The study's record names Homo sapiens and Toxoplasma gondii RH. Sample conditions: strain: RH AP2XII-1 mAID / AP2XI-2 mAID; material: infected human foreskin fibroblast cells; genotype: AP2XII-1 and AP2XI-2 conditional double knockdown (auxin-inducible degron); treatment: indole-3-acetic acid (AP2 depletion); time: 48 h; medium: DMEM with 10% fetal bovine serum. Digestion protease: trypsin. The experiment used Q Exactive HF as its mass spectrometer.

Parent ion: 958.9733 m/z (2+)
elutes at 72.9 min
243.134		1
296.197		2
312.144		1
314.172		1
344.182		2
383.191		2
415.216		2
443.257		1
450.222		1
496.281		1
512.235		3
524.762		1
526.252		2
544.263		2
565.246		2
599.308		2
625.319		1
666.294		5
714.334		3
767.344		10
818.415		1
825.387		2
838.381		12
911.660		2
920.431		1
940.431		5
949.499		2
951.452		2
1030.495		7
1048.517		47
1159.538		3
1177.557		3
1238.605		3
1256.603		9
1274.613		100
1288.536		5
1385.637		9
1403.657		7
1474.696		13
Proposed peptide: VTIEAEPEPLATTDDSTK
Assignment confidence: 0.99
Modified residues: none | Chemical formula: C81H133N19O34 | Monoisotopic mass: 1915.9262 Da | Share of listed intensity explained: 84% | Order taken from the database: V1-E4, P9-L10, D15-K18
Matched peaks:
m/z 243.134: int(IE)
m/z 296.197: b3-H2O
m/z 314.172: int(IEA)
m/z 344.182: int(TIE)
m/z 450.222: y4
m/z 496.281: b5-H2O
m/z 524.762: y10^2+
m/z 565.246: y5
m/z 599.308: int(PLATTD)
m/z 625.319: b6-H2O
m/z 666.294: y6
m/z 767.344: y7
m/z 838.381: y8
m/z 1048.517: y10
m/z 1159.538: y11-H2O
m/z 1177.557: y11
m/z 1256.603: y12-H2O
m/z 1274.613: y12
m/z 1385.637: y13-H2O
m/z 1403.657: y13
m/z 1474.696: y14